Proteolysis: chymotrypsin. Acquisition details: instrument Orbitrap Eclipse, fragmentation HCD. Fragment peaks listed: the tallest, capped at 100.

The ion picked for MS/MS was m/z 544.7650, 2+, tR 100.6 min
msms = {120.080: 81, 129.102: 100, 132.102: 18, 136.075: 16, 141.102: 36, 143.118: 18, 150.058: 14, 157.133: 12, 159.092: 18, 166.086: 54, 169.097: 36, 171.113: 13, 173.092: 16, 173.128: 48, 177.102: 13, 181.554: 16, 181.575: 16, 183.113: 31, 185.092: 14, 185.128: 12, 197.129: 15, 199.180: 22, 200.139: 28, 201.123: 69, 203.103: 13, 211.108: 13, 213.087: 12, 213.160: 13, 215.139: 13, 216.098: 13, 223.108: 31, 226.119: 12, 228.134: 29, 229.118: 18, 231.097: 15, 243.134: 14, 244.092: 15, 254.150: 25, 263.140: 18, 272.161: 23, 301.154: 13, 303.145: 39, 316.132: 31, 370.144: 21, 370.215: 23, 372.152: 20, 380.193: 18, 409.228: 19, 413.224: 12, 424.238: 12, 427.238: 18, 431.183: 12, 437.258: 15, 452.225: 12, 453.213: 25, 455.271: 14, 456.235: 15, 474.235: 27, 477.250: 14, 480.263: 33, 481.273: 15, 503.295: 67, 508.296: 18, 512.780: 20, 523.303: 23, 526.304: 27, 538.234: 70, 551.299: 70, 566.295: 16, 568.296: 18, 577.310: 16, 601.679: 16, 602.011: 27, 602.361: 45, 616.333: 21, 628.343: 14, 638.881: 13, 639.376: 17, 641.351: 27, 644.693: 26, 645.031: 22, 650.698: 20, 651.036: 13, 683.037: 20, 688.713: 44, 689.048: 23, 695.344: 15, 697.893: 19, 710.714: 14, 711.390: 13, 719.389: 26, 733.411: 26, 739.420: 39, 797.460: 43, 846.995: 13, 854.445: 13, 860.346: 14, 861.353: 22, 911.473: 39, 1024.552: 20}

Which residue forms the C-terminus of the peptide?
F, phenylalanine.

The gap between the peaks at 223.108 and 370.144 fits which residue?
The step is 147.036; methionine (M) with oxidation has residue mass 147.035 and matches it.

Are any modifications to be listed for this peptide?
Yes. To report: oxidation on M8.

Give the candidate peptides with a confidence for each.
APPWVPAM[Oxidation]GF - confident

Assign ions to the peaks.
F immonium 120.080 | a2 141.102 | W immonium 159.092 | y1 166.086 | b2 169.097 | y2 223.108 | y3 370.144 | b4 452.225 | y5-CH4SO 474.235 | a5 523.303 | y5 538.234 | b5 551.299 | b7 719.389

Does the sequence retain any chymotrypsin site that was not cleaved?
Yes, 1: after W4.

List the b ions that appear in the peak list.
b2, b4, b5 and b7.

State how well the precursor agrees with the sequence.
The computed m/z is 544.7653; the error is therefore -0.6 ppm.